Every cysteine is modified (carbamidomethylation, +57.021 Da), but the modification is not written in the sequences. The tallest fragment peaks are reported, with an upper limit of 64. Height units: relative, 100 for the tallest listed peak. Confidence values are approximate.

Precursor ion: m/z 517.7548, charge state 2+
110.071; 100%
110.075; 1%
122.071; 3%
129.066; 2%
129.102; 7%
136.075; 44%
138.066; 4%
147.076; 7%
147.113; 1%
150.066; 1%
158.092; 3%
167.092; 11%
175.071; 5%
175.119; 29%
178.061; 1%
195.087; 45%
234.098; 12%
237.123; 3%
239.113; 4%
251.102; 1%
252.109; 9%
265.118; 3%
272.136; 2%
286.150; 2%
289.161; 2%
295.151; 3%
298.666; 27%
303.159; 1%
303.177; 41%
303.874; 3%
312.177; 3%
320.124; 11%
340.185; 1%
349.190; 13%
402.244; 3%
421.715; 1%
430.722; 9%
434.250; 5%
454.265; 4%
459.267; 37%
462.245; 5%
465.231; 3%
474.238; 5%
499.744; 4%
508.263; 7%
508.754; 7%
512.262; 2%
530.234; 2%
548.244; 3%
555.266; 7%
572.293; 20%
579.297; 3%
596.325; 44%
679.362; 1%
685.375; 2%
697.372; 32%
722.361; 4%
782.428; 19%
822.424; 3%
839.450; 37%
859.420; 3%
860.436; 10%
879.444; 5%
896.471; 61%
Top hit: SSYTHGLNR
Chance of being right: 99%
Mass error: +0.9 ppm
Bonds covered: 8 of 8
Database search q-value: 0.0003
From protein: Myc target protein 1 (MYCT1, Q8N699)
Residues whose order the peaks leave open: none
Peak identities:
| m/z | ion |
|---|---|
| 110.071 | imm H |
| 136.075 | imm Y |
| 147.076 | a2 |
| 158.092 | y1-17 |
| 175.071 | b2 |
| 175.119 | y1 |
| 237.123 | internal YT-28 |
| 239.113 | internal TH |
| 251.102 | internal SY |
| 265.118 | internal YT |
| 272.136 | y2-17 |
| 289.161 | y2 |
| 298.666 | y5^2 |
| 320.124 | b3-18 |
| 340.185 | y6-18^2 |
| 349.190 | y6^2 |
| 402.244 | y3 |
| 421.715 | y7-18^2 |
| 430.722 | y7^2 |
| 459.267 | y4 |
| 465.231 | y8-18^2 |
| 474.238 | y8^2 |
| 508.754 | precursor-18^2 |
| 579.297 | y5-17 |
| 596.325 | y5 |
| 679.362 | y6-18 |
| 697.372 | y6 |
| 860.436 | y7 |
Probably co-isolated: HGGPLPYHR, charge 2, m/z 517.27; its peaks: b2 195.087, b3 252.109, y2 312.177, b5 462.245, y4 572.293, y5 685.375, b7 722.361, y6 782.428, y7 839.450, b8 859.420, y8 896.471

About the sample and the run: The sample was obtained from Homo sapiens. Sample details: material: right atrium biopsy; clinical group: mitral valve regurgitation; fraction: 12. Protease for the digest: trypsin. Tandem mass spectra were obtained on Q Exactive by means of HCD fragmentation.